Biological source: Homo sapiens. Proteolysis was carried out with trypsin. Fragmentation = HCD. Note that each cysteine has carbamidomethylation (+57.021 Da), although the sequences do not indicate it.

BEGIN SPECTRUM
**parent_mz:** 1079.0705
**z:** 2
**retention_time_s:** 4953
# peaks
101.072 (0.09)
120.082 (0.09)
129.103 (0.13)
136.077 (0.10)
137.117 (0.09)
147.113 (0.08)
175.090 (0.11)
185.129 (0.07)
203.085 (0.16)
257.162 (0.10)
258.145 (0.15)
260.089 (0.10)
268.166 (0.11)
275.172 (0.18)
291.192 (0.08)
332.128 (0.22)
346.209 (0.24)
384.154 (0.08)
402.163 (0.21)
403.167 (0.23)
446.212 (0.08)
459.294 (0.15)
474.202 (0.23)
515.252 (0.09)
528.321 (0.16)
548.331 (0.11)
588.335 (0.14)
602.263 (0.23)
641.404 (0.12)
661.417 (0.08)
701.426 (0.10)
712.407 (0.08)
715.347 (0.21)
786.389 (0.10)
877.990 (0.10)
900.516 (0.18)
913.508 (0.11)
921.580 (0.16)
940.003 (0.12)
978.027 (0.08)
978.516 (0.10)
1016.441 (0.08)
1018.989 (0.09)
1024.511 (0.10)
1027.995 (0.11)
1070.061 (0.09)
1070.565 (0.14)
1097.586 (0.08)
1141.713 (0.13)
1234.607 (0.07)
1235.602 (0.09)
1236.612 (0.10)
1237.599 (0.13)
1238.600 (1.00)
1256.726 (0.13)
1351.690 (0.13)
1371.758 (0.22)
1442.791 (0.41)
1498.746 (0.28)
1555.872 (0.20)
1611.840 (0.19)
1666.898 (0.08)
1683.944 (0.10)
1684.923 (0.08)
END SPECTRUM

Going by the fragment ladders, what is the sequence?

The neutral mass of the precursor (m/z 1079.0705, 2+) is 2156.126 Da.

The y ions, taken from the C-terminus, build up from water plus a proton (19.018):
y1 147.113: +128.095 = K
y2 275.172: +128.059 = Q
y3 346.209: +71.037 = A
y4 459.294: +113.085 = L/I
y5 588.335: +129.041 = E
y6 701.426: +113.091 = L/I
y8 900.516: +199.090 = maybe A + Q; order not shown
y10 1141.713: +241.197 = maybe K + L/I; order not shown
y11 1256.726: +115.013 = D
y12 1371.758: +115.032 = D
y13 1442.791: +71.033 = A
y14 1555.872: +113.081 = L/I
y15 1683.944: +128.072 = Q
End of the y ladder to MH+: 473.19 = unidentified residues

b fragments, read from the N-terminus, starting with one proton (1.007):
b2 203.085: +202.078 = maybe A + M, or D + S, or T + T; order not shown
b3 332.128: +129.043 = E
b4 403.167: +71.039 = A
b5 474.202: +71.035 = A
b6 602.263: +128.061 = Q
b7 715.347: +113.084 = L/I
b8 786.389: +71.042 = A
b10 1016.441: +230.052 = maybe D + D

So far the sequence reads <gap 202.078>EAAQLADD<gap 241.197><gap 199.090>LELAQK, with masses in place of the unread parts. L stands for leucine or isoleucine, which have the same mass.

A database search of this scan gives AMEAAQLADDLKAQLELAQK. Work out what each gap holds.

AM weighs 202.078, for the gap of 202.078.
LK weighs 241.179, for the gap of 241.197.
AQ weighs 199.096, for the gap of 199.090.
The peptide's calculated mass is 2156.115 Da.

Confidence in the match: near certain, 99%
Ion assignments: 147.11: y1; 275.17: y2; 346.21: y3; 459.29: y4; 588.34: y5; 701.43: y6; 900.52: y8; 1141.71: y10; 1256.73: y11; 1371.76: y12; 1442.79: y13; 1555.87: y14; 1683.94: y15; 877.99: y16^2; 913.51: y17^2; 978.03: y18^2; 203.09: b2; 332.13: b3; 403.17: b4; 474.20: b5; 602.26: b6; 715.35: b7; 786.39: b8; 1016.44: b10; 129.10: y1-H2O; 257.16: y2-H2O; 258.15: y2-NH3; 1666.90: y15-NH3; 175.09: a2; 446.21: a5; 1070.06: parent-H2O^2; 1070.57: parent-NH3^2; 185.13: internal LA; 101.07: Imm-Q